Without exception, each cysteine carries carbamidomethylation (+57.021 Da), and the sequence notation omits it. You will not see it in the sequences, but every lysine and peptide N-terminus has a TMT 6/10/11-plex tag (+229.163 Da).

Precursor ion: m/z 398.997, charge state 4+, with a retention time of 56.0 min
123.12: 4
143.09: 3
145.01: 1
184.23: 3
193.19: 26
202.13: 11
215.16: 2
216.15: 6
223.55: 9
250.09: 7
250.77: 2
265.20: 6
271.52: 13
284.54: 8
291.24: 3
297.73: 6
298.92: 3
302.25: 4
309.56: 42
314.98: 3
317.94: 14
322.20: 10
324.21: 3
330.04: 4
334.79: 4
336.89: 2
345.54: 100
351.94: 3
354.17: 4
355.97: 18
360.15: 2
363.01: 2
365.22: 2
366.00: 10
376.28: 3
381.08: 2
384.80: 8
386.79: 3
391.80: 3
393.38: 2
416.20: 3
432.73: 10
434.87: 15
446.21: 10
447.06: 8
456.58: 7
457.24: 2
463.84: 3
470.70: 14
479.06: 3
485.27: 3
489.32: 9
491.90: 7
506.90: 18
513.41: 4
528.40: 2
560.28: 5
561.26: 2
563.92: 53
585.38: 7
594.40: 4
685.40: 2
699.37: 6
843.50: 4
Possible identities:
1. DTRQRFAIK (confidence 99%)
Modifications: only the fixed ones | Molecular formula: C65[13C]8H123N19[15N]2O18 | Monoisotopic mass: 1591.9564 Da | Explained intensity: 30% | Cleavages seen: 6 of 8 | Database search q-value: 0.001 | Source protein: Microtubule-associated serine/threonine-protein kinase 3 (MAST3, O60307) | Residues: 388-396 | Species: Homo sapiens | Measured neutral mass: 1591.959 Da | Order not shown by the fragments: D1-T2, R3-Q4
Peaks accounted for: 376.28: y1+ +K, 489.32: y2+ +I, 560.28: y3+ +A, 354.17: y4++ +F, 432.73: y5++ +R, 446.21: b2+ +DT, 366.00: b4++ +RQ, 345.54: b6+++ +RF, 434.87: b5-H2O++, 561.26: y3+ isotope

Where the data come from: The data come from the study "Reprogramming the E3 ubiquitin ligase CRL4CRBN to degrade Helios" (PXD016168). The analysed material came from Homo sapiens. Experimental condition: run type: fraction series; strain: Jurkat; material: cells; health: T-cell acute lymphoblastic leukemia cell line; time: 4 hours; tmt channels: vehicle (DMSO) x3, ALV1 1 µM, ALV2 1 µM; fraction: 4. Digestion enzyme: trypsin. Fragmentation by CID; spectra measured on Orbitrap Fusion Lumos. The fragment scans are low resolution (about ±0.5 m/z).